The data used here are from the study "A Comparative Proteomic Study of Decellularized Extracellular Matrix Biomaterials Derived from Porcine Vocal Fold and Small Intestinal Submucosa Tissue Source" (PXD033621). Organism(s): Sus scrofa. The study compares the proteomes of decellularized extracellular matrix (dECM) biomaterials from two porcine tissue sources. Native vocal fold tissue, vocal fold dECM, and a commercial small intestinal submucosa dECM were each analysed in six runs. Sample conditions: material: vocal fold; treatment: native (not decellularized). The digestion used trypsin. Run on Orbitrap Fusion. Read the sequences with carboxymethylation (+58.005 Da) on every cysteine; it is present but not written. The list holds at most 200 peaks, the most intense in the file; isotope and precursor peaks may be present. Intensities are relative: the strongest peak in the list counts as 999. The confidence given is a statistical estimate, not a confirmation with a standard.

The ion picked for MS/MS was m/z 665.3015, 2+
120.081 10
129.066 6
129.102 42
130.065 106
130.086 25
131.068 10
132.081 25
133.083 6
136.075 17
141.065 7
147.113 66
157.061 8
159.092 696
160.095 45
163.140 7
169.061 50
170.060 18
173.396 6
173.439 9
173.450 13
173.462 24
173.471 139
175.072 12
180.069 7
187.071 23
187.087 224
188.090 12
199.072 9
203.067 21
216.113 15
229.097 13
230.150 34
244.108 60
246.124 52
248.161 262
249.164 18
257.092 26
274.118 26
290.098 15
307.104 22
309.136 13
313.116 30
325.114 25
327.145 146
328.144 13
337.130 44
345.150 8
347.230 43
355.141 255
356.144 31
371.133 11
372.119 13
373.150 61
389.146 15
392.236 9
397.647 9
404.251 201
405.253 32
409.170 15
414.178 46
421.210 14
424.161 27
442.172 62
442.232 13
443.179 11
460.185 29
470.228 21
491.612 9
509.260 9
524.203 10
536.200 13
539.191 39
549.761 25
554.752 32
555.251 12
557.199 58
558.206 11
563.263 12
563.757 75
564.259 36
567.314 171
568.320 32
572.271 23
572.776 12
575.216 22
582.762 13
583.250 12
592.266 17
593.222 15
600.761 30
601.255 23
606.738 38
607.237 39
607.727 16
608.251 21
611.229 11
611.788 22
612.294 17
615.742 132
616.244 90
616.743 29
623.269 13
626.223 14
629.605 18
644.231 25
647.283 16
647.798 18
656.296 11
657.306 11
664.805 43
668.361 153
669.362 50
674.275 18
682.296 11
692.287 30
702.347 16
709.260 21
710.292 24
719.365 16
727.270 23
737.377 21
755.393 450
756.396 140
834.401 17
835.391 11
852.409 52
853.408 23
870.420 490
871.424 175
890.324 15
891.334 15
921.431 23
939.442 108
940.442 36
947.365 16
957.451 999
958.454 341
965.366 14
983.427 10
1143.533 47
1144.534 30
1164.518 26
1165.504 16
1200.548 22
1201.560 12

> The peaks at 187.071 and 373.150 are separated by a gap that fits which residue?
The gap comes to 186.079. The residue that fits is tryptophan (W), residue mass 186.079.

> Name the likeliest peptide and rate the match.
* EGWSDSTYGVTK	very strong

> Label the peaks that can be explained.
147.113 is y(1); 248.161 is y(2); 347.230 is y(3); 404.251 is y(4); 567.314 is y(5); 668.361 is y(6); 755.393 is y(7); 870.420 is y(8); 957.451 is y(9); 1143.533 is y(10); 572.271 is y(10)^2+; 1200.548 is y(11); 187.071 is b(2); 373.150 is b(3); 460.185 is b(4); 575.216 is b(5); 129.102 is y(1)-18; 130.086 is y(1)-17; 230.150 is y(2)-18; 737.377 is y(7)-18; 852.409 is y(8)-18; 939.442 is y(9)-18; 470.228 is y(9)-18^2+; 563.263 is y(10)-18^2+; 563.757 is y(10)-17^2+; 592.266 is y(11)-17^2+; 169.061 is b(2)-18; 355.141 is b(3)-18; 442.172 is b(4)-18; 557.199 is b(5)-18; 644.231 is b(6)-18; 965.366 is b(9)-18; 656.296 is prec-18^2+; 175.072 is internal-SD-28; 203.067 is internal-SD; 216.113 is internal-GW-28; 244.108 is internal-GW; 246.124 is internal-WS-28; 274.118 is internal-WS; 290.098 is internal-SDS; 371.133 is internal-WSD-18; 389.146 is internal-WSD; 409.170 is internal-STYG; 421.210 is internal-TYGV; 136.075 is immonium Y; 159.092 is immonium W; 160.095 is immonium W M+1; 249.164 is y(2) M+1; 356.144 is b(3)-18 M+1; 405.253 is y(4) M+1; 443.179 is b(4)-18 M+1; 558.206 is b(5)-18 M+1; 564.259 is y(10)-17^2+ M+1; 568.320 is y(5) M+1; 572.776 is y(10)^2+ M+1; 669.362 is y(6) M+1; 756.396 is y(7) M+1; 853.408 is y(8)-18 M+1; 871.424 is y(8) M+1; 940.442 is y(9)-18 M+1; 958.454 is y(9) M+1; 1144.534 is y(10) M+1; 1201.560 is y(11) M+1

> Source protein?
Carbonyl reductase [NADPH] 1 (CBR1, Q28960), residues 187 to 198; the same sequence is also encoded elsewhere (other genes: 33).